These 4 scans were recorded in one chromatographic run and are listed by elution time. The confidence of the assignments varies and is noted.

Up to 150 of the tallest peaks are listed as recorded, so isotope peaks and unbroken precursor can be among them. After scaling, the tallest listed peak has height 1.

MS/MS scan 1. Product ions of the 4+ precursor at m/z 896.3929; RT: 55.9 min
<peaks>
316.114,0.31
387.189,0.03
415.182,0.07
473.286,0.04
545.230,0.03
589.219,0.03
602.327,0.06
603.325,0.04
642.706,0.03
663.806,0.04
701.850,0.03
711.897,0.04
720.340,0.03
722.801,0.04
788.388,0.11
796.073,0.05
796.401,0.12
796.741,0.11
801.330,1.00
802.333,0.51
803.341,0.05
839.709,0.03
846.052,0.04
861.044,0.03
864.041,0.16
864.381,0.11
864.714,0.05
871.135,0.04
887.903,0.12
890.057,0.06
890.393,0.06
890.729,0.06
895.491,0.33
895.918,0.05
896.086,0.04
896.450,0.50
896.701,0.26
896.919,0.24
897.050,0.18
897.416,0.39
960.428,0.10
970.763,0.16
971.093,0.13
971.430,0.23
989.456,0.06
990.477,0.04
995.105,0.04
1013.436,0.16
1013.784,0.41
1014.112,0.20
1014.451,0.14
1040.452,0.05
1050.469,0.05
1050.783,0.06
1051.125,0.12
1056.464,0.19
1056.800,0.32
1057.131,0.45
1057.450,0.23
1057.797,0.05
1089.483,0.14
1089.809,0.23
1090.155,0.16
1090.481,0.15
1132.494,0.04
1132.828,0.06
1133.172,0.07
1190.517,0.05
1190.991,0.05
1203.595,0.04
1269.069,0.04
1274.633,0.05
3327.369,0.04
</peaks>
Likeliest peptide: GEEVEGAGWMPGREPTTHAEAQGDEGDGEEGLQR isolated at M+1
Chance of being right: 0.80
Runners-up: GEEVEGAGWMPGREPTTHAEAQ(deam)GDEGDGEEGLQR, probability 0.05
Deamidation and a 13C precursor both add about 1 Da.
Fragment matches (first sequence):
- b3, 316.11
- a4, 387.19
- b4, 415.18
- y4, 473.29
- y5, 602.33
- y5 M+1, 603.33
- y7, 788.39
- y24^3+, 846.05
- y9, 960.43
- y27^3+, 970.76
- y27^3+ M+1, 971.09
- y27^3+ M+2, 971.43
- y29^3+, 1013.44
- y20-17^2+, 1040.45
- y30^3+, 1056.46
- y30^3+ M+1, 1056.80
- y30^3+ M+2, 1057.13
- y10, 1089.48
- y10 M+1, 1090.48
- y32^3+, 1132.49
- y32^3+ M+1, 1132.83
- y32^3+ M+2, 1133.17

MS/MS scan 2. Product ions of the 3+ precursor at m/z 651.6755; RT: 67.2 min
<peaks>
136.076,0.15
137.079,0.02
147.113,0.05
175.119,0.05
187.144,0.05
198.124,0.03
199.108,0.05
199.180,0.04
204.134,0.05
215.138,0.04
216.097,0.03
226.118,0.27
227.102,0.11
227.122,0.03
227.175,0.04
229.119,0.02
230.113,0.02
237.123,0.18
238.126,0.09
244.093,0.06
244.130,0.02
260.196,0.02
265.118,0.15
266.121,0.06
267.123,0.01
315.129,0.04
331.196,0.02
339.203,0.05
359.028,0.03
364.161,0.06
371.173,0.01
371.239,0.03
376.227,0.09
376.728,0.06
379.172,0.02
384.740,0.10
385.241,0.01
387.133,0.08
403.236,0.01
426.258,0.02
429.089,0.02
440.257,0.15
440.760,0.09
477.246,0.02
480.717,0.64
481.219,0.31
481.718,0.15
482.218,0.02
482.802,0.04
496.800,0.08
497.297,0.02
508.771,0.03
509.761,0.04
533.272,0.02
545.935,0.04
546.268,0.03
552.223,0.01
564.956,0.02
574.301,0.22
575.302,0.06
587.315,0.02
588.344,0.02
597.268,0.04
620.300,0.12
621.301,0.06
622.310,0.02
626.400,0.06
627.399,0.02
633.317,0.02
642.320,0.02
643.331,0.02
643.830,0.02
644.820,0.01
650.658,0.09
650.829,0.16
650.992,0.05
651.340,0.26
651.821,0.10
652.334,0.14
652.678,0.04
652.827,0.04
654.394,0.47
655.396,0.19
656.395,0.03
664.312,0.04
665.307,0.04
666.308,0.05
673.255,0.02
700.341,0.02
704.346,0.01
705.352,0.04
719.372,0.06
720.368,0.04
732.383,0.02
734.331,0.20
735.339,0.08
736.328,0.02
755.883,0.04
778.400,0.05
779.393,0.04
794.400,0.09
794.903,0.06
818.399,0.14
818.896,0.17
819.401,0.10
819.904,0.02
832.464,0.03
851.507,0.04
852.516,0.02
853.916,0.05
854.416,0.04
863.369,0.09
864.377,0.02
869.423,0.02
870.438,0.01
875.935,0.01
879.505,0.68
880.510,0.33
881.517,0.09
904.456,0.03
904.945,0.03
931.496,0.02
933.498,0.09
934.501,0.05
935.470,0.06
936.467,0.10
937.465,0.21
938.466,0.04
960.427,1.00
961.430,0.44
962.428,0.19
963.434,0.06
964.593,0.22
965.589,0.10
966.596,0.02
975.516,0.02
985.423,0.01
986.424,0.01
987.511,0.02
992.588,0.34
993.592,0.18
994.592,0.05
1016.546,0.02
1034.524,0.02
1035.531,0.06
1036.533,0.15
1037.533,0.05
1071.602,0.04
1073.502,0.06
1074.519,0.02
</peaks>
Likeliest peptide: TLRPSVPQIPEC(cam)PIC(cam)GK isolated at M+1
Chance of being right: 0.90
Theoretical neutral mass: 1951.0019 Da
Fragment matches:
- y1, 147.11
- a2, 187.14
- internal PQ-28, 198.12
- internal PE-28, 199.11
- y2, 204.13
- b2, 215.14
- internal PQ, 226.12
- internal PE, 227.10
- internal PQ M+1, 227.12
- internal PQI, 339.20
- y3, 364.16
- internal C(cam)PI, 371.17
- b3, 371.24
- b7^2+, 376.23
- b7^2+ M+1, 376.73
- internal PEC(cam), 387.13
- b8^2+, 440.26
- b8^2+ M+1, 440.76
- y4, 477.25
- y8^2+, 480.72
- y8^2+ M+1, 481.22
- y8^2+ M+2, 481.72
- y8^2+ M+3, 482.22
- b9^2+, 496.80
- b9^2+ M+1, 497.30
- y5, 574.30
- y5 M+1, 575.30
- internal PEC(cam)PI, 597.27
- a6, 626.40
- a6 M+1, 627.40
- precursor^3+, 651.34
- b6, 654.39
- b6 M+1, 655.40
- b6 M+2, 656.40
- y6, 734.33
- y6 M+1, 735.34
- a8, 851.51
- a8 M+1, 852.52
- y7, 863.37
- y7 M+1, 864.38
- b8, 879.51
- b8 M+1, 880.51
- b8 M+2, 881.52
- y8, 960.43
- y8 M+1, 961.43
- y8 M+2, 962.43
- y8 M+3, 963.43
- a9, 964.59
- a9 M+1, 965.59
- a9 M+2, 966.60
- b9, 992.59
- b9 M+1, 993.59
- b9 M+2, 994.59
- y9, 1073.50

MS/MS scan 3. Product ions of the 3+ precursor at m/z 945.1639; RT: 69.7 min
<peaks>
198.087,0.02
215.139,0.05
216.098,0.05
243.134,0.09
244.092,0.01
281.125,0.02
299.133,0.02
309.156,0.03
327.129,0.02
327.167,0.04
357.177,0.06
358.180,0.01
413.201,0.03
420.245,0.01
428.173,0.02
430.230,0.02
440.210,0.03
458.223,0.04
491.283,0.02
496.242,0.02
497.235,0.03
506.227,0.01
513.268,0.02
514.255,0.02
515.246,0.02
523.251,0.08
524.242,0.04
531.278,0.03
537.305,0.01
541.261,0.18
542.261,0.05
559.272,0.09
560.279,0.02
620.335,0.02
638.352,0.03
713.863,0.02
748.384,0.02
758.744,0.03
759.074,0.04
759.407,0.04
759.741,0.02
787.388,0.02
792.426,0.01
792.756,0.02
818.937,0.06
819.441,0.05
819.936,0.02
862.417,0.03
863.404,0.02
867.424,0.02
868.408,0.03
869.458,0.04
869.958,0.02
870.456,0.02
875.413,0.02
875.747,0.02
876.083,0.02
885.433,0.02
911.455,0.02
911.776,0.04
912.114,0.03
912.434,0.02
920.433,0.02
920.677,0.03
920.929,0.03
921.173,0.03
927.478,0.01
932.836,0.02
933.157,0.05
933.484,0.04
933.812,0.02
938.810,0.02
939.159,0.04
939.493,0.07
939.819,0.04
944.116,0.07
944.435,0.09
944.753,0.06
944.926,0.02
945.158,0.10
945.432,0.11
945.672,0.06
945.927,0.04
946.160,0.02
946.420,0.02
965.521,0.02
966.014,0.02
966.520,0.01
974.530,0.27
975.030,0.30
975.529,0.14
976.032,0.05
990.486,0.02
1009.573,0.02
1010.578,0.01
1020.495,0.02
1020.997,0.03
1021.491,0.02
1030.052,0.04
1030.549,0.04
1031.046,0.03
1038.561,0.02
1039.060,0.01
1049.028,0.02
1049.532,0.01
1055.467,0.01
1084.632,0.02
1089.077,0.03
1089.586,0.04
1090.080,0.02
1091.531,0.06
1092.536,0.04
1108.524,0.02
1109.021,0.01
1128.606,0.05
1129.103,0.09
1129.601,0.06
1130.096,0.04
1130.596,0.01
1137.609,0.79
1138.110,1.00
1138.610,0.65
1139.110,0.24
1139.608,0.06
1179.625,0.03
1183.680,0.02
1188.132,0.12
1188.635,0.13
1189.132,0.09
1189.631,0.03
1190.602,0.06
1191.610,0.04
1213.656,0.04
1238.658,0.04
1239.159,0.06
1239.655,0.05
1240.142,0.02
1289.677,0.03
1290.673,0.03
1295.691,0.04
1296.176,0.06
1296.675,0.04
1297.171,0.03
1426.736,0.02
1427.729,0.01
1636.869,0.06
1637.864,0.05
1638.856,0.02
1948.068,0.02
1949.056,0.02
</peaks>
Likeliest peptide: LENTTPTQPLTPLHVVTQNGAEASSVK isolated at M+1
Chance of being right: 0.90
Theoretical neutral mass: 2831.4665 Da
Fragment matches:
- internal NT-18, 198.09
- a2, 215.14
- internal NT, 216.10
- b2, 243.13
- internal EN, 244.09
- internal PTQ-18, 309.16
- internal PTQ, 327.17
- b3, 357.18
- b3 M+1, 358.18
- y4, 420.25
- a4, 430.23
- b4-18, 440.21
- b4, 458.22
- y5, 491.28
- a5, 531.28
- internal PTQPL, 537.31
- b5-18, 541.26
- b5-18 M+1, 542.26
- b5, 559.27
- b5 M+1, 560.28
- internal PTQPLT, 638.35
- y14^2+, 713.86
- y8, 748.38
- y16^2+, 818.94
- y16^2+ M+1, 819.44
- y16^2+ M+2, 819.94
- y9, 862.42
- b8-18, 867.42
- b8-17, 868.41
- y17^2+, 869.46
- y17^2+ M+1, 869.96
- y17^2+ M+2, 870.46
- b8, 885.43
- precursor-17^3+, 939.16
- precursor-17^3+ M+1, 939.49
- y19-18^2+, 965.52
- y19^2+, 974.53
- y19^2+ M+1, 975.03
- y19^2+ M+2, 975.53
- y19^2+ M+3, 976.03
- y10, 990.49
- y20-17^2+, 1030.05
- y20-17^2+ M+1, 1030.55
- y20-17^2+ M+2, 1031.05
- y20^2+, 1038.56
- y20^2+ M+1, 1039.06
- y21^2+, 1089.08
- y21^2+ M+1, 1089.59
- y21^2+ M+2, 1090.08
- y11, 1091.53
- y11 M+1, 1092.54
- y22-18^2+, 1128.61
- y22-17^2+, 1129.10
- y22-17^2+ M+1, 1129.60
- y22-17^2+ M+2, 1130.10
- y22-17^2+ M+3, 1130.60
- y22^2+, 1137.61
- y22^2+ M+1, 1138.11
- y22^2+ M+2, 1138.61
- y22^2+ M+3, 1139.11
- y23-17^2+, 1179.63
- y23^2+, 1188.13
- y23^2+ M+1, 1188.64
- y23^2+ M+2, 1189.13
- y23^2+ M+3, 1189.63
- y12, 1190.60
- y12 M+1, 1191.61
- y24^2+, 1238.66
- y24^2+ M+1, 1239.16
- y24^2+ M+2, 1239.66
- y13, 1289.68
- y13 M+1, 1290.67
- y25^2+, 1295.69
- y14, 1426.74
- y14 M+1, 1427.73
- y16, 1636.87
- y16 M+1, 1637.86
- y16 M+2, 1638.86
- y19, 1948.07
- y19 M+1, 1949.06

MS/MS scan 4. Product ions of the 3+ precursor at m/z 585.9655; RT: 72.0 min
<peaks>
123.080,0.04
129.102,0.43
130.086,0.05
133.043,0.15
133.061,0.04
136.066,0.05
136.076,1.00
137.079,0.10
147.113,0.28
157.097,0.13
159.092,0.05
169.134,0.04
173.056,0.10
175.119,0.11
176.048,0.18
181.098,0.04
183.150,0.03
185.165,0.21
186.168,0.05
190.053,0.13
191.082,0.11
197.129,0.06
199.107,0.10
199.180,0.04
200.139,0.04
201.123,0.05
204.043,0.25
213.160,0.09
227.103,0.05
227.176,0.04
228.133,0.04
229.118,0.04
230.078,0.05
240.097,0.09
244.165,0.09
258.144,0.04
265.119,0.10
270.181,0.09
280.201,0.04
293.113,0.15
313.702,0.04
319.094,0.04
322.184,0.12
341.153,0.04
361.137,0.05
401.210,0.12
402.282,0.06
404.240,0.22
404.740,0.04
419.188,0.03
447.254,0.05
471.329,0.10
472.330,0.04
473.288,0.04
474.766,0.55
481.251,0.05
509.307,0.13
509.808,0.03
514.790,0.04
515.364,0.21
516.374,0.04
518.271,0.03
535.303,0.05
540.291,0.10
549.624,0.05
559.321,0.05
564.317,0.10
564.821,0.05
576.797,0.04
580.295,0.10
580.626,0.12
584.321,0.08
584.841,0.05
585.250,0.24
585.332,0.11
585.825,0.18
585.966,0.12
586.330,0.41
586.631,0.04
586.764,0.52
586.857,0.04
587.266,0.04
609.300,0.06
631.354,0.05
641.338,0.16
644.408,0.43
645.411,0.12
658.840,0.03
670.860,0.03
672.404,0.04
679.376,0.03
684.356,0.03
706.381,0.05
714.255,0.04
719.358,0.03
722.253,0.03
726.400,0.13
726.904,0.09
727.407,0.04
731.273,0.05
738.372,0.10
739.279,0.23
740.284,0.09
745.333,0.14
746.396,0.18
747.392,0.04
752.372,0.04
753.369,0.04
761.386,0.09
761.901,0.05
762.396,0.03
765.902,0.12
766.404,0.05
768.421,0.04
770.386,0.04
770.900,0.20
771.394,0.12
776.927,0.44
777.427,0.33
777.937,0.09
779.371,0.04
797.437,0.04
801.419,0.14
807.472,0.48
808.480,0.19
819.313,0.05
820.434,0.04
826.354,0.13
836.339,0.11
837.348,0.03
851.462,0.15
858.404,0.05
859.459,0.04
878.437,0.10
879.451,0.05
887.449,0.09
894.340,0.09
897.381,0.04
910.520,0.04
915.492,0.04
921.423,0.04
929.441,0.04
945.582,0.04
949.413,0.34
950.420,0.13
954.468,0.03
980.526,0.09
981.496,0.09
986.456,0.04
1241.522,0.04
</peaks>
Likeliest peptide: (carb)-C(cam)TYRDPLYEIVRK
Chance of being right: 0.99
Theoretical neutral mass: 1754.8774 Da; Precursor error: -1.5 ppm
Fragment matches:
- y1-18, 129.10
- y1-17, 130.09
- Imm-C(cam), 133.04
- Imm-Y, 136.08
- Imm-Y M+1, 137.08
- y1, 147.11
- a1, 176.05
- internal IV-28, 185.17
- internal IV-28 M+1, 186.17
- b1, 204.04
- internal IV, 213.16
- internal TY, 265.12
- internal YE, 293.11
- y5-18^2+, 313.70
- b5-18^2+, 361.14
- y3, 402.28
- y6^2+, 404.24
- y6^2+ M+1, 404.74
- y8^2+, 509.31
- y8^2+ M+1, 509.81
- y4, 515.36
- precursor-17^3+, 580.30
- precursor-17^3+ M+1, 580.63
- precursor^3+, 585.97
- y5, 644.41
- y5 M+1, 645.41
- b5-17, 722.25
- y11^2+, 726.40
- y11^2+ M+1, 726.90
- y11^2+ M+2, 727.41
- b5, 739.28
- b5 M+1, 740.28
- y12-17^2+, 768.42
- y12^2+, 776.93
- y12^2+ M+1, 777.43
- y6, 807.47
- y6 M+1, 808.48
- b6-17, 819.31
- b6, 836.34
- b6 M+1, 837.35
- a7, 921.42
- b7, 949.41
- b7 M+1, 950.42
- b9, 1241.52

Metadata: The sample was obtained from Homo sapiens. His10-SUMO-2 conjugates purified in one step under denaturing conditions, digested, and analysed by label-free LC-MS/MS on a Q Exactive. Conditions of this sample: strain: U2OS; treatment: hydroxyurea; time: 2 h; extract: His10-SUMO-2 conjugate purification (denaturing). The peptides result from digestion with trypsin. Fragmentation was carried out by HCD.